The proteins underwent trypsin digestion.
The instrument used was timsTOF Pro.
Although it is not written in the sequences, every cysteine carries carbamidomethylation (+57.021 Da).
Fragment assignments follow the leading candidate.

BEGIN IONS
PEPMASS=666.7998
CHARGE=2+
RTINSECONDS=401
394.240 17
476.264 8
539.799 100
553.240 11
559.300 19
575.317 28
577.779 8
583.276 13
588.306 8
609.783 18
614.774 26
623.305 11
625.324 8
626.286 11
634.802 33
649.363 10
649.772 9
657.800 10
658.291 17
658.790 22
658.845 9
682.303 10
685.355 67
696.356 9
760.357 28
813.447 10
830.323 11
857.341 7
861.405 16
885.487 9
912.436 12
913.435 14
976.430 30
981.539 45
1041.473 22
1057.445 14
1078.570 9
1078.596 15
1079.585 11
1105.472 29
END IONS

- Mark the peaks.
  634.80,precursor-CH4SO²⁺
976.43,y8
1105.47,y9
760.36,y6
658.79,precursor-NH3²⁺ isotope
1041.47,y9-CH4SO
559.30,y5-CH4SO
609.78,y10²⁺
658.29,precursor-NH3²⁺
861.41,y7
1057.45,b9
913.44,y8-CH4SO isotope
912.44,y8-CH4SO
623.31,y5
553.24,y9²⁺
657.80,precursor-H2O²⁺
696.36,y6-CH4SO
577.78,y10-CH4SO²⁺
476.26,y4
857.34,b7

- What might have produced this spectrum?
  #1 NLEDTHM[Oxidation]SLEK	99%

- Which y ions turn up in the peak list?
  y4, y5, y6, y7, y8, y9 and y10.

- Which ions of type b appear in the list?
  b7 and b9.

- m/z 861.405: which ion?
  At m/z 861.405: y7, corresponding to the last 7 residues (THMSLEK), charge 1+.